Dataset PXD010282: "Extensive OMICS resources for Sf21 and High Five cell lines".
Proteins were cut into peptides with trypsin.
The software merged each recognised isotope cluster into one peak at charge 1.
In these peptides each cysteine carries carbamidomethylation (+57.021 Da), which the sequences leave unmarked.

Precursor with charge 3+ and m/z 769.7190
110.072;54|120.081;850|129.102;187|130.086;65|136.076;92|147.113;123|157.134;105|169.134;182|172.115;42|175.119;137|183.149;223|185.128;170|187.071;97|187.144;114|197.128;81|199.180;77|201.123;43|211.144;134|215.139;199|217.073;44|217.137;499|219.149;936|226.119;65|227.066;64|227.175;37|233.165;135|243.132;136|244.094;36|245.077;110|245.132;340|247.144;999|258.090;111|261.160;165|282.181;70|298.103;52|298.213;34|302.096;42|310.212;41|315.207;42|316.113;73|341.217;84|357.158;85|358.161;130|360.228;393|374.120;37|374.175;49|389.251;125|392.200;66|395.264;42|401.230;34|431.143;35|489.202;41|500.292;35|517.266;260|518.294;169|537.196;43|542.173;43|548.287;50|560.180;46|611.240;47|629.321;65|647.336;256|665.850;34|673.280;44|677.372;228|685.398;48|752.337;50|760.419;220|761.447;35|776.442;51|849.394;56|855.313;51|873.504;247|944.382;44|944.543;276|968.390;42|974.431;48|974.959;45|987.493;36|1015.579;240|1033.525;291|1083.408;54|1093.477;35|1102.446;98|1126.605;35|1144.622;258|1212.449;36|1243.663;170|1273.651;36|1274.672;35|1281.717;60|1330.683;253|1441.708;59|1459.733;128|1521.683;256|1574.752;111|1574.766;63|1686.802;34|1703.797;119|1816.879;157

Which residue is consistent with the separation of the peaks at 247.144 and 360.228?
The observed gap, 113.084, agrees with the residue mass of leucine or isoleucine (L/I), 113.084.

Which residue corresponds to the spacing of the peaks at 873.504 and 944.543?
Observed difference: 71.039. Matching residue: alanine (A). Residue mass: 71.037.

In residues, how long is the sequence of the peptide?
The peptide has 20 residues.

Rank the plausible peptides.
VFLMIEDEGEEAALLEENKK
Chance of being right: 99%

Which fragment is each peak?
120.081 is imm F | 129.102 is y(1)-H2O | 130.086 is y(1)-NH3 | 147.113 is y(1) | 157.134 is AL-CO internal | 185.128 is AL internal | 187.071 is EG internal | 199.180 is LL-CO internal | 215.139 is IE-CO internal | 217.137 is LM-CO internal | 219.149 is a(2) | 227.066 is ED-H2O internal | 227.175 is LL internal | 233.165 is FL-CO internal | 243.132 is IE internal | 244.094 is EN internal | 245.077 is ED internal | 245.132 is LM internal | 247.144 is b(2) | 261.160 is FL internal | 298.103 is EGE-H2O internal | 298.213 is ALL internal | 302.096 is DEG internal | 316.113 is EGE internal | 358.161 is IED internal | 360.228 is b(3) | 374.120 is EDE internal | 374.175 is MIE internal | 389.251 is y(3) | 392.200 is FLM internal | 431.143 is EDEG internal | 489.202 is MIED internal | 518.294 is y(4) | 629.321 is y(5)-H2O | 647.336 is y(5) | 665.850 is y(12) 2+ | 760.419 is y(6) | 873.504 is y(7) | 944.543 is y(8) | 1015.579 is y(9) | 1126.605 is y(10)-H2O | 1144.622 is y(10) | 1330.683 is y(12) | 1441.708 is y(13)-H2O | 1459.733 is y(13) | 1574.752 is y(14) | 1703.797 is y(15) | 1816.879 is y(16)